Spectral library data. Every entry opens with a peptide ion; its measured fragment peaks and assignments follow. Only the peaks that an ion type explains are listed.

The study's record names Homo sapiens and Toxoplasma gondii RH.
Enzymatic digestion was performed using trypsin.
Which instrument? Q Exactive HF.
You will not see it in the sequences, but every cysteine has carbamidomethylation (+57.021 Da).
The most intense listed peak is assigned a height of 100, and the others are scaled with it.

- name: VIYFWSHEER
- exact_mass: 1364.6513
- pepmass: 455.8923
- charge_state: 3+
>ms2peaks
120.08(24) (immonium F)
136.08(17) (immonium Y)
175.12(27) (y1)
185.17(13) (a2)
570.26(16) (y4)
657.30(80) (y5)
843.38(100) (y6)
990.44(18) (y7)
//
Posterior probability: 99%

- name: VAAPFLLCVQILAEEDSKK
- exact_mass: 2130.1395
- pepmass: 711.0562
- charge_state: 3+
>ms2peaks
120.08(12) (immonium F)
171.11(13) (b2)
217.13(8) (internal PF-CO)
245.13(9) (internal PF)
358.21(15) (internal PFL)
606.31(14) (y5)
631.33(15) (internal PFLLC)
730.39(10) (internal PFLLCV)
735.35(41) (y6)
788.39(13) (y7-H2O)
806.39(96) (y7)
919.48(100) (y8)
971.53(20) (b9)
1032.56(73) (y9)
1143.60(21) (y10-NH3)
1160.62(68) (y10)
1259.68(22) (y11)
1419.72(61) (y12)
1532.81(59) (y13)
//
Posterior probability: 99%

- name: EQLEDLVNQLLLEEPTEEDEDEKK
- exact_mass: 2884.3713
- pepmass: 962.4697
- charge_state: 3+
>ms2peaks
240.10(4) (b2-H2O)
353.18(4) (b3-H2O)
358.16(6) (internal LED)
597.25(9) (b5-H2O)
610.27(7) (y10++)
648.32(7) (y5)
710.34(5) (b6-H2O)
728.35(6) (b6)
763.34(4) (y6)
809.39(6) (b7-H2O)
827.42(5) (b7)
892.39(8) (y7)
1069.51(5) (b9)
1104.49(6) (y9-H2O)
1122.48(6) (y9)
1219.54(100) (y10)
1348.58(32) (y11)
1460.60(8) (y12-NH3)
1477.62(49) (y12)
1590.69(67) (y13)
1703.78(27) (y14)
//
Posterior probability: 99%